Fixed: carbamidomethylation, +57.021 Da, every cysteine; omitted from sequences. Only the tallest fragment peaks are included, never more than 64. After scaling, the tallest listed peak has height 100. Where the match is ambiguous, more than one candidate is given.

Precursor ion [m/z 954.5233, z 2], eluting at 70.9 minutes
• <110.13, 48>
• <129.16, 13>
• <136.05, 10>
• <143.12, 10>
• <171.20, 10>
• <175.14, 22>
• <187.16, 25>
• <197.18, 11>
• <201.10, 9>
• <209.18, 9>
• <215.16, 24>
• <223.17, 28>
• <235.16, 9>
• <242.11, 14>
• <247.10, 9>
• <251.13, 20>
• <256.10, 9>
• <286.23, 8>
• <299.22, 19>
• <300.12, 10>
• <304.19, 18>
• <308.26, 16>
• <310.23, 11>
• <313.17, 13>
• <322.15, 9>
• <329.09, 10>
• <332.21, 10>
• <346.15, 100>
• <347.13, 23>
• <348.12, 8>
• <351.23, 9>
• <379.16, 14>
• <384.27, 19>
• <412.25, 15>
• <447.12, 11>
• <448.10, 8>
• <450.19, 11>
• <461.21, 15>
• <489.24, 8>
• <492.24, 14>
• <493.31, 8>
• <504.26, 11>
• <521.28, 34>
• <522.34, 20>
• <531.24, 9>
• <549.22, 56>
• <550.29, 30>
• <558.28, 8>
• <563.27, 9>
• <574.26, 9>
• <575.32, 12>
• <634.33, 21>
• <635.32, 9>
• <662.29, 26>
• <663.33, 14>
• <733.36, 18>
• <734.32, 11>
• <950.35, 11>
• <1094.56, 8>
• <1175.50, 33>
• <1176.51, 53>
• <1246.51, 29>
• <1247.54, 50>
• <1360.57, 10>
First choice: AVAGLHIAPEYVLIDGNR
Posterior probability: 99%
PTMs: none
Formula: C86H138N24O25
Calculated mass: 1907.0265 Da
Precursor mass error: +2.9 ppm
Matched intensity: 47%
Bond coverage: 11 of 17
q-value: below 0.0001
Order not fixed by the main ion series: A1-V2, P9-L13, G16-N17
Peak identities: 346.15 y3, 549.22 b6, 110.13 immonium H, 521.28 a6, 1175.50 y10, 1246.51 y11, 662.29 b7, 175.14 y1, 634.33 a7, 384.27 a5, 299.22 b4, 733.36 b8, 412.25 b5, 461.21 y4, 242.11 b3, 663.33 b7 M+1, 171.20 b2, 143.12 a2, 329.09 y3-NH3, 136.05 immonium Y, 531.24 b6-H2O, 574.26 y5

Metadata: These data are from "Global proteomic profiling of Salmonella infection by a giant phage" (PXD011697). The sample was taken from Salmonella phage SPN3US. Sample conditions: material: cells; medium: M9CA medium with glucose. Peptides were produced with trypsin as the protease. Analysis was carried out on Orbitrap Fusion Lumos. Fragment tolerance: 0.5 m/z.